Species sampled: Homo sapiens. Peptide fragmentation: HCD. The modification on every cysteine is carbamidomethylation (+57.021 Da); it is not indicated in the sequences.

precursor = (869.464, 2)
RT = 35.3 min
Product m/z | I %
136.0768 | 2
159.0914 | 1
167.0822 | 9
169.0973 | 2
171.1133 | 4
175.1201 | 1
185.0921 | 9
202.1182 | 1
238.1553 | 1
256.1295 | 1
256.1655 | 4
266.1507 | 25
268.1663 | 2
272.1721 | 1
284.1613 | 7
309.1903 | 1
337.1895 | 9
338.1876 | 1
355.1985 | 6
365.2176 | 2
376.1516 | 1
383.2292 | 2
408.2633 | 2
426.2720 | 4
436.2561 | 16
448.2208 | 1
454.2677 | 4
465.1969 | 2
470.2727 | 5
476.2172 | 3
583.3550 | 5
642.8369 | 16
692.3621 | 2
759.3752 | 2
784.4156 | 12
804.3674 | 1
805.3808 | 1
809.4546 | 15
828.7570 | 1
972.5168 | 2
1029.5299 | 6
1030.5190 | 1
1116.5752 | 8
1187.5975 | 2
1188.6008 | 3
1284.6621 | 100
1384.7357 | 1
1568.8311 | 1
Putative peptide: VAPSVPASGYPELPTPR, almost certain
Modifications: none | Theoretical neutral mass: 1736.9097 Da | Explained intensity: 89% | Backbone bonds with an ion: 13 of 16 | From protein: Baculoviral IAP repeat-containing protein 7 (BIRC7, Q96CA5) | Location: 189-205 | Observed mass: 1736.913 Da
Matched peaks:
m/z 136.0768: imm(Y)
m/z 167.0822: int PS-H2O
m/z 169.0973: int AP
m/z 171.1133: b2
m/z 175.1201: y1
m/z 185.0921: int PS
m/z 256.1295: int APS
m/z 266.1507: int PSV-H2O
m/z 268.1663: b3
m/z 272.1721: y2
m/z 284.1613: int PSV
m/z 337.1895: b4-H2O
m/z 355.1985: b4
m/z 426.2720: a5
m/z 436.2561: b5-H2O
m/z 454.2677: b5
m/z 470.2727: y4
m/z 476.2172: int PASGY
m/z 583.3550: y5
m/z 642.8369: y12(2+)
m/z 692.3621: y13(2+)
m/z 784.4156: y15(2+)
m/z 809.4546: y7
m/z 972.5168: y8
m/z 1029.5299: y9
m/z 1116.5752: y10
m/z 1187.5975: y11
m/z 1284.6621: y12